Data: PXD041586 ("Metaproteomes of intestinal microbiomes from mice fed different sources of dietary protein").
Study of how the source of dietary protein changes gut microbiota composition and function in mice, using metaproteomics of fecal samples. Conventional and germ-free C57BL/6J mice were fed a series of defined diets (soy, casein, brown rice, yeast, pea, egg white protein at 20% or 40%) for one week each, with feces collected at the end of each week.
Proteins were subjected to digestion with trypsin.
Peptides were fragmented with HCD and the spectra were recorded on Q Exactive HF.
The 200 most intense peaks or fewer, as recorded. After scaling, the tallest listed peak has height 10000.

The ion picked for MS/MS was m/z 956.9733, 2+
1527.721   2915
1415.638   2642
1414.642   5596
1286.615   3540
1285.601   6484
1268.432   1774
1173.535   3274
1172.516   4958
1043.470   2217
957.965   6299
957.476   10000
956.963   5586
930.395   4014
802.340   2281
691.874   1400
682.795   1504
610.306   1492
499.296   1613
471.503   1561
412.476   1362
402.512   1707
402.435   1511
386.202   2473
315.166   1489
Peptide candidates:
  TVNALEIELQAQHC(+57.02)MR - 99%
Formula: C79H133N25O26S2; Precursor mass error: +1.3 ppm; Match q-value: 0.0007
Interpreted peaks: [(1285.60, "y10"), (1414.64, "y11"), (956.96, "prec²⁺"), (1172.52, "y9"), (930.40, "y7"), (1286.62, "y10+i"), (1527.72, "y12"), (1415.64, "y11+i"), (386.20, "b4"), (802.34, "y6"), (1043.47, "y8"), (499.30, "b5"), (610.31, "b6-H2O"), (315.17, "b3")]